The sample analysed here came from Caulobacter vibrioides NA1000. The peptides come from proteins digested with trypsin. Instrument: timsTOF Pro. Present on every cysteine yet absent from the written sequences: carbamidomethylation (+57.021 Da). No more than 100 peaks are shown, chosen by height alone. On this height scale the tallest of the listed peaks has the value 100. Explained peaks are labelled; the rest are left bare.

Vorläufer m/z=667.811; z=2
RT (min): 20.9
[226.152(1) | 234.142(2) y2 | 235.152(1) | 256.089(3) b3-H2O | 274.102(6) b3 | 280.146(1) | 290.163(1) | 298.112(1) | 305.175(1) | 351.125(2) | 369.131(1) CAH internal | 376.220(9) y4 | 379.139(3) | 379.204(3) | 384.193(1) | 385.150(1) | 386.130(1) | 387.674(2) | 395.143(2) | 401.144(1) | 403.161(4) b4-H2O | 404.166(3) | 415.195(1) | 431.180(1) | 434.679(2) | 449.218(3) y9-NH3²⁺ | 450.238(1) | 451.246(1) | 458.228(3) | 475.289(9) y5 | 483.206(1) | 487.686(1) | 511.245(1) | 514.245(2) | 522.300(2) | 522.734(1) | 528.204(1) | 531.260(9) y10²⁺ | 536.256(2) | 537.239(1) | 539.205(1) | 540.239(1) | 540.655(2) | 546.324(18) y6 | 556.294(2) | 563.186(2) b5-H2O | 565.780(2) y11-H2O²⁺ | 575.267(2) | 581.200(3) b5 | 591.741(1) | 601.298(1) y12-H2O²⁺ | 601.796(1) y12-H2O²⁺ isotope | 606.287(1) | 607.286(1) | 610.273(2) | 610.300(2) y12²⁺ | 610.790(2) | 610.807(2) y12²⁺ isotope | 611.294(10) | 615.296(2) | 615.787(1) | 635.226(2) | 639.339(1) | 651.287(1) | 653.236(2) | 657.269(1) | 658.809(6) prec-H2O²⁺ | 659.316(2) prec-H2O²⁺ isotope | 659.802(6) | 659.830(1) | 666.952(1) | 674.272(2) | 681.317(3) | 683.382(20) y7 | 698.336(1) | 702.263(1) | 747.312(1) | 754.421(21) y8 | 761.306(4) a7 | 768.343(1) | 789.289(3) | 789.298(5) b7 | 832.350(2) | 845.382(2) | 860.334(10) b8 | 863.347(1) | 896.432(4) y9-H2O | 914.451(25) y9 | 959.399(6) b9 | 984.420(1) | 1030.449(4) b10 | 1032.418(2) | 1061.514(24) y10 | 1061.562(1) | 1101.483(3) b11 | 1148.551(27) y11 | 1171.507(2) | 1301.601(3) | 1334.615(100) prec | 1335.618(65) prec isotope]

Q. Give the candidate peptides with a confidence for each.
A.
  DASFCAHAVAASK | 99%